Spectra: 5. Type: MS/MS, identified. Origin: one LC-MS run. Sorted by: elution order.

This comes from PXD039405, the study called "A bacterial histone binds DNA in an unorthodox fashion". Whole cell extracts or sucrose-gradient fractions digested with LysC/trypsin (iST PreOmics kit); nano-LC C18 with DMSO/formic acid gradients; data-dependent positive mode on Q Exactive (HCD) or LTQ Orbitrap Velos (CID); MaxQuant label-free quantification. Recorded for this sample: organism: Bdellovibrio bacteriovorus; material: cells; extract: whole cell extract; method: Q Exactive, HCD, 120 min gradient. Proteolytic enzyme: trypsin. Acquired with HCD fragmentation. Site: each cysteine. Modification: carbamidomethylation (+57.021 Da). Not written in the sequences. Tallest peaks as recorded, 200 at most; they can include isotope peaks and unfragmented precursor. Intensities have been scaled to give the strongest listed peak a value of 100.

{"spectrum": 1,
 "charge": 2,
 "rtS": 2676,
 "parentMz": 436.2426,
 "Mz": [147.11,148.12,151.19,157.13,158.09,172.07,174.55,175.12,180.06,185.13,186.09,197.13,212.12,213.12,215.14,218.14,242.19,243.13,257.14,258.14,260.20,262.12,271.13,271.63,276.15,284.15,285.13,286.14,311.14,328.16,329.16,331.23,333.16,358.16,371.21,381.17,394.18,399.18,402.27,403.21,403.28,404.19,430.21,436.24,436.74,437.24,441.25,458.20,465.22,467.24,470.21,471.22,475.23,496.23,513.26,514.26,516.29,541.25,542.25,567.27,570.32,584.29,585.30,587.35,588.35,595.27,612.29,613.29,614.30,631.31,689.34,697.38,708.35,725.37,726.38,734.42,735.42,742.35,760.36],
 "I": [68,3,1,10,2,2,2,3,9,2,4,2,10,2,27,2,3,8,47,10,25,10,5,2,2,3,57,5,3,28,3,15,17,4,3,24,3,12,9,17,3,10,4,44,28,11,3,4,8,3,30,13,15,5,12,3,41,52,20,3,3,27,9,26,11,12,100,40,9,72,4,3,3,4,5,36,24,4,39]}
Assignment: HFNAAALK
Posterior probability: 99%
Measured neutral mass: 870.471 Da
Fragment matches: y1 147.11; y1 isotope 148.12; int AL-CO 157.13; int NA-CO 158.09; int AL 185.13; int NA 186.09; y2-H2O 242.19; a2 257.14; a2 isotope 258.14; y2 260.20; int FN 262.12; b5++ 271.13; b5++ isotope 271.63; b2 285.13; b2 isotope 286.14; int NAAA 328.16; int NAAA isotope 329.16; y3 331.23; int FNA 333.16; b3-H2O 381.17; b3 399.18; y4 402.27; y4 isotope 403.28; int FNAA 404.19; p++ 436.24; p++ isotope 436.74; p++ 2nd isotope 437.24; b4 470.21; b4 isotope 471.22; a5 513.26; a5 isotope 514.26; b5 541.25; b5 isotope 542.25; y6-NH3 570.32; a6 584.29; a6 isotope 585.30; y6 587.35; y6 isotope 588.35; b6-NH3 595.27; b6 612.29; b6 isotope 613.29; b6 2nd isotope 614.30; a7 697.38; b7-NH3 708.35; b7 725.37; y7 734.42; y7 isotope 735.42

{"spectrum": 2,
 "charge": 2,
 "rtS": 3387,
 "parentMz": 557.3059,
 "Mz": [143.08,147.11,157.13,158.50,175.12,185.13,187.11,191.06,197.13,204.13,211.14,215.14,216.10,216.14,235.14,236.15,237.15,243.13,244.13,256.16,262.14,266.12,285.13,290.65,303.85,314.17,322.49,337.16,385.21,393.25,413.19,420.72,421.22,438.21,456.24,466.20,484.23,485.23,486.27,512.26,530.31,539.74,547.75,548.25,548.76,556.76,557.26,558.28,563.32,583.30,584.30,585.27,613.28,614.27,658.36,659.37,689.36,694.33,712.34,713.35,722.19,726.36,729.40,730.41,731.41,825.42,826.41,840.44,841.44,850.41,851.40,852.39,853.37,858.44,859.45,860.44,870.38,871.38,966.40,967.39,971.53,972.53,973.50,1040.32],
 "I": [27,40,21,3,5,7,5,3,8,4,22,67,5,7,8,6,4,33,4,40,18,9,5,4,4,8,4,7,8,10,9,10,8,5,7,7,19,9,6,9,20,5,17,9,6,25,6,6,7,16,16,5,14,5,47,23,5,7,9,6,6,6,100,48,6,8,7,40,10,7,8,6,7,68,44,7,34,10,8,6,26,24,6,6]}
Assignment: AALEAGAHFVK
Posterior probability: 99%
Measured neutral mass: 1112.597 Da
Fragment matches: b2 143.08; y1 147.11; int AL-CO 157.13; int AL 185.13; int LE-CO 215.14; int LE-CO isotope 216.14; int LE 243.13; int LE isotope 244.13; b3 256.16; int GAH 266.12; int HF 285.13; int ALE 314.17; int AGAH 337.16; b4 385.21; y3 393.25; y8-H2O++ 420.72; y8-H2O++ isotope 421.22; b5 456.24; y9++ 486.27; y4 530.31; y6 658.36; y6 isotope 659.37; y7 729.40; y7 isotope 730.41; y7 2nd isotope 731.41; b9-H2O 850.41; y8 858.44; y8 isotope 859.45; y8 2nd isotope 860.44; y9 971.53; y9 isotope 972.53

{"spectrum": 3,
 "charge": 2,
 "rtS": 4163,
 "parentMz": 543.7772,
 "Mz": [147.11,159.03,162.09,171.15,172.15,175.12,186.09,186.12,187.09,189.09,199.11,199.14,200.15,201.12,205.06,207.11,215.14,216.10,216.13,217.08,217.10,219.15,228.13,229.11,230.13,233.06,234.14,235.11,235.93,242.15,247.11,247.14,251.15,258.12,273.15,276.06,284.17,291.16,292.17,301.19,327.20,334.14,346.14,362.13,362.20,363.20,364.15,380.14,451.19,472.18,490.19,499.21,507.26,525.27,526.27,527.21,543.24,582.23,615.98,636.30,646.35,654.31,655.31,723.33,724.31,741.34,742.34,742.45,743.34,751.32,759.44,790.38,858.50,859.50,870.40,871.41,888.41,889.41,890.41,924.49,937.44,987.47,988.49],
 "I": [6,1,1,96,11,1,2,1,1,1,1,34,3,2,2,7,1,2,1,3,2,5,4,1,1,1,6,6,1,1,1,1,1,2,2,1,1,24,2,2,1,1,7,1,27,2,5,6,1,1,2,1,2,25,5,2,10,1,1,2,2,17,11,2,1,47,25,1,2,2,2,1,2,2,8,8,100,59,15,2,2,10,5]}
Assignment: VVFSEYAGSK
Posterior probability: 99%
Measured neutral mass: 1085.540 Da
Fragment matches: y1 147.11; a2 171.15; a2 isotope 172.15; int SE-CO 189.09; b2 199.14; b2 isotope 200.15; int FS-CO 207.11; int AGS 216.10; y2-H2O 216.13; int SE 217.08; int FS-H2O 217.10; int VF-CO 219.15; y2 234.14; int FS 235.11; int VF 247.14; y3-H2O 273.15; y3 291.16; y3 isotope 292.17; int FSE-H2O 346.14; int SEY-H2O 362.13; y4 362.20; y4 isotope 363.20; int FSE 364.15; int SEY 380.14; y5-H2O 507.26; y5 525.27; y5 isotope 526.27; int FSEY 527.21; y6-H2O 636.30; y6 654.31; y6 isotope 655.31; y7-H2O 723.33; y7-NH3 724.31; y7 741.34; y7 isotope 742.34; y7 2nd isotope 743.34; y8-H2O 870.40; y8-H2O isotope 871.41; y8 888.41; y8 isotope 889.41; y8 2nd isotope 890.41; y9 987.47

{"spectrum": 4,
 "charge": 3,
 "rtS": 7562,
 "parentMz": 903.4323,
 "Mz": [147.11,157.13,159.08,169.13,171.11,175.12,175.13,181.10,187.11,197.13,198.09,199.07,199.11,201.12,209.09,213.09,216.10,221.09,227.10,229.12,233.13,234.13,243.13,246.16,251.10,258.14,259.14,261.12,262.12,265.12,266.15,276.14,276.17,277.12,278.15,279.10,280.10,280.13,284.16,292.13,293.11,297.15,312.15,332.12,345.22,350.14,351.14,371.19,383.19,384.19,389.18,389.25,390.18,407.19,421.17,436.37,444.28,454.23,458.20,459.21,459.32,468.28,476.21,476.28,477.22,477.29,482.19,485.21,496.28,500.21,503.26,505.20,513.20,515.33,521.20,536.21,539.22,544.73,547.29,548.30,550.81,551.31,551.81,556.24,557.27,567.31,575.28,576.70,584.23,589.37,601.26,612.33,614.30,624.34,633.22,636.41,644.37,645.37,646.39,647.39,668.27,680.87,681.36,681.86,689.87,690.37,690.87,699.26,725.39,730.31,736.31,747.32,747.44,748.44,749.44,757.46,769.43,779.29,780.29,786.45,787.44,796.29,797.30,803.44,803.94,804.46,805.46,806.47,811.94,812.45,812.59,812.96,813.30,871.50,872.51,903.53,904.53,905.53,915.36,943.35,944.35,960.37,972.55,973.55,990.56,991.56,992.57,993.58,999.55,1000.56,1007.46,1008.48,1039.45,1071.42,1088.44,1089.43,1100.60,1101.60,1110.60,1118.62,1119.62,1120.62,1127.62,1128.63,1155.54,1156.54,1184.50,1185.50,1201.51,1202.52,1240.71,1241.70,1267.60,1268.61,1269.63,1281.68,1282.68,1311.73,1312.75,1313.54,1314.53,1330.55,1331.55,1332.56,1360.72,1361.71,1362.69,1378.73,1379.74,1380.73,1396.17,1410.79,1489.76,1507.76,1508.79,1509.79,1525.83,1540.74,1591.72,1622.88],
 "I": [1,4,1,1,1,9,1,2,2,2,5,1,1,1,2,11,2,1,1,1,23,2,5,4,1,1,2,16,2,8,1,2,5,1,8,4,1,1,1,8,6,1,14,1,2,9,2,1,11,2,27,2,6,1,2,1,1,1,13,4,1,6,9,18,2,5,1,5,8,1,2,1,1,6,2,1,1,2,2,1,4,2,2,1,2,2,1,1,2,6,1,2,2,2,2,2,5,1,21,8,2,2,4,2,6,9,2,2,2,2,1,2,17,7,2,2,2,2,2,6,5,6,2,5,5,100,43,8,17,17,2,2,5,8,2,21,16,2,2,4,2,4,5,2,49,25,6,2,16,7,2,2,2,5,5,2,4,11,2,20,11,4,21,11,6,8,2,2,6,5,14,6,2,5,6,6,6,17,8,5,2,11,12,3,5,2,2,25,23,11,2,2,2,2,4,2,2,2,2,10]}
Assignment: YEGYADNFQLEPYQSVGTGISITR
Posterior probability: 99%
Measured neutral mass: 2707.275 Da
Fragment matches: int GT 159.08; int GI 171.11; y1 175.12; int SV 187.11; int QS-H2O 198.09; int EP-CO 199.11; int IS 201.12; int EP-H2O 209.09; int QS 216.10; int GY 221.09; int EP 227.10; int PY-CO 233.13; int PY-CO isotope 234.13; int LE 243.13; int VGT 258.14; y2-NH3 259.14; int PY 261.12; int PY isotope 262.12; a2 265.12; int FQ 276.14; y2 276.17; int YQ 292.13; b2 293.11; b3-H2O 332.12; b3 350.14; b3 isotope 351.14; int QLE 371.19; int PYQ 389.18; y3 389.25; int PYQ isotope 390.18; int EGYA 421.17; int PYQS 476.21; y4 476.28; y4 isotope 477.29; a4 485.21; int NFQL 503.26; b4 513.20; y11-H2O++ 550.81; y11-H2O++ isotope 551.31; a5 556.24; int PYQSV 575.28; b5 584.23; y5 589.37; y6 646.39; y6 isotope 647.39; y13-H2O++ 680.87; y13-NH3++ 681.36; y13-NH3++ isotope 681.86; y13++ 689.87; y13++ isotope 690.37; y13++ 2nd isotope 690.87; b6 699.26; y7 747.44; y7 isotope 748.44; y7 2nd isotope 749.44; y8-H2O 786.45; y8 804.46; y8 isotope 805.46; y8 2nd isotope 806.47; b7 813.30; b8-NH3 943.35; b8-NH3 isotope 944.35; b8 960.37; y10-H2O 972.55; y10-H2O isotope 973.55; y10 990.56; y10 isotope 991.56; y10 2nd isotope 992.57; b9 1088.44; b9 isotope 1089.43; y11-H2O 1100.60; y11-NH3 1101.60; y11 1118.62; y11 isotope 1119.62; y11 2nd isotope 1120.62; b10-NH3 1184.50; b10-NH3 isotope 1185.50; b10 1201.51; b10 isotope 1202.52; y12 1281.68; y12 isotope 1282.68; b11-NH3 1313.54; b11-NH3 isotope 1314.53; b11 1330.55; b11 isotope 1331.55; b11 2nd isotope 1332.56; y13-H2O 1360.72; y13-H2O isotope 1361.71; y13 1378.73; y13 isotope 1379.74; y14-H2O 1489.76; y14 1507.76
Further peaks fit a co-eluting peptide: AIPDVALQQNIEGLVAR (2+), giving y2 246.16; y3 345.22; b5 496.28; y5 515.33; b6 567.31; y6 644.37; y7 757.46; y8 871.50; y10 1127.62; y11 1240.71; y12 1311.73; y14 1525.83; y15 1622.88

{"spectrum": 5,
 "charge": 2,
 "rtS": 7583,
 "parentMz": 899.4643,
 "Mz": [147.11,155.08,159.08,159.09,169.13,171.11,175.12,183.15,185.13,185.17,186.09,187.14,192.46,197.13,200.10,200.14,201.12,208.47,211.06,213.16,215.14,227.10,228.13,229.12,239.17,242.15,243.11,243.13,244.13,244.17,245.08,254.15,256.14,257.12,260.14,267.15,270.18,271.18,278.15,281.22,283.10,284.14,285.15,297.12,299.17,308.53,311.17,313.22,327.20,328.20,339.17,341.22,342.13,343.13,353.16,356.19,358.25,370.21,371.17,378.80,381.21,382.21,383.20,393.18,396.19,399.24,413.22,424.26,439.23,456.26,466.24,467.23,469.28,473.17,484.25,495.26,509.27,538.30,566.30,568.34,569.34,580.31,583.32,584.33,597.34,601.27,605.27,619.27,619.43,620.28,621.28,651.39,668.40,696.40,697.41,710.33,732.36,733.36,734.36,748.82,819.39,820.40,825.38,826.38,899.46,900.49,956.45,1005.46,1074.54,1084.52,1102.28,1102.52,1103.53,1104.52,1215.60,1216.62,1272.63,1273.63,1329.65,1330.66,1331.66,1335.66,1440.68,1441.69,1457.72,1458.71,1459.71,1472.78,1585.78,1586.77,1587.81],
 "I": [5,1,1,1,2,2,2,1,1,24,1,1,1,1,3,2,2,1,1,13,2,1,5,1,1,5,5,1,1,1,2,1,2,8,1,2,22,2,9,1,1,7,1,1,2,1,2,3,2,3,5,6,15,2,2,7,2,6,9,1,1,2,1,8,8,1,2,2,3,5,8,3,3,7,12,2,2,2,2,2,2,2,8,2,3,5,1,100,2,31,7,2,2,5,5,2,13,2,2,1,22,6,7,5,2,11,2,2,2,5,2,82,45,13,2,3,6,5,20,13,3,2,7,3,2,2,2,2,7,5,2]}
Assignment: VIGAQGGLPWSLPEDMK
Posterior probability: 99%
Measured neutral mass: 1796.914 Da
Fragment matches: y1 147.11; imm(W) 159.09; int IG 171.11; a2 185.17; int QG 186.09; int AQ 200.10; int SL 201.12; b2 213.16; int PE 227.10; int GGL 228.13; int IGA 242.15; int QGG 243.11; int ED 245.08; int PW-CO 256.14; int GAQ 257.12; b3 270.18; b3 isotope 271.18; y2 278.15; int PW 284.14; a4 313.22; b4 341.22; int PED 342.13; int PED isotope 343.13; int PWS-H2O 353.16; int QGGL 356.19; int IGAQ 370.21; int PWS 371.17; y3 393.18; b5 469.28; int PEDM 473.17; int LPWS 484.25; b6-NH3 509.27; b7-NH3 566.30; b7 583.32; b7 isotope 584.33; y5-H2O 601.27; y5 619.27; y5 isotope 620.28; y5 2nd isotope 621.28; b8 696.40; b8 isotope 697.41; y6 732.36; y6 isotope 733.36; y6 2nd isotope 734.36; y7 819.39; y7 isotope 820.40; y8 1005.46; y9-H2O 1084.52; y9 1102.52; y9 isotope 1103.53; y9 2nd isotope 1104.52; y10 1215.60; y11 1272.63; y11 isotope 1273.63; y12 1329.65; y12 isotope 1330.66; y12 2nd isotope 1331.66; y13-NH3 1440.68; y13-NH3 isotope 1441.69; y13 1457.72; y15 1585.78